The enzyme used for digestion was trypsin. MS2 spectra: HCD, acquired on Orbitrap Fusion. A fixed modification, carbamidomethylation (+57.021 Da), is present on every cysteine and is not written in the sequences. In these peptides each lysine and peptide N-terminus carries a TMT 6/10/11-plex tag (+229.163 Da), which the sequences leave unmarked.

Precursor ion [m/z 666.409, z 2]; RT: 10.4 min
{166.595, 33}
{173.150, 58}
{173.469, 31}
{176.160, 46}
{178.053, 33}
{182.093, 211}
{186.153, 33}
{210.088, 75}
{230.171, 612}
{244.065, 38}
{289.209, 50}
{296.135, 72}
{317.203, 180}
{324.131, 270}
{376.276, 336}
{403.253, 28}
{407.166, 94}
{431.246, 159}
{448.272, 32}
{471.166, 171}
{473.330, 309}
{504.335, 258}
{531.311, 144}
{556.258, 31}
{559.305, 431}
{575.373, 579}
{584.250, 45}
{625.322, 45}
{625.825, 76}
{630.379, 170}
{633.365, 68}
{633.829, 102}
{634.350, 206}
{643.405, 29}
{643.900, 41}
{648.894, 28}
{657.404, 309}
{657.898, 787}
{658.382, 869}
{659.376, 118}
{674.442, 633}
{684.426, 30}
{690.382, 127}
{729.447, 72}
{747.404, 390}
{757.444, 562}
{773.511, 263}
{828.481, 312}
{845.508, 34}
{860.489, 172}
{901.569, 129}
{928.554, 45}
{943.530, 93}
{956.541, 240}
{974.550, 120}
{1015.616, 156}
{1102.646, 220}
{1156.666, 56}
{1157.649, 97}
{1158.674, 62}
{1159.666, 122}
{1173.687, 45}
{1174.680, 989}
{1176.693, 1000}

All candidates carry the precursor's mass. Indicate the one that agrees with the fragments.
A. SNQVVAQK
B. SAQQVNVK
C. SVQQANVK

Chosen: A (SNQVVAQK). In terms of matched b and y ions, the counts are 13 for A, 4 for B and 4 for C.

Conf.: near certain, 99%
Labelled peaks:
- 657.898: parent-NH3^2
- 674.442: y4
- 230.171: tag ion
- 575.373: y3
- 757.444: b5
- 559.305: b3
- 376.276: y1
- 828.481: b6
- 657.404: parent-H2O^2
- 773.511: y5
- 504.335: y2
- 956.541: b7
- 317.203: b1
- 431.246: b2
- 1015.616: y7
- 531.311: a3
- 901.569: y6
- 729.447: a5
- 289.209: a1
- 403.253: a2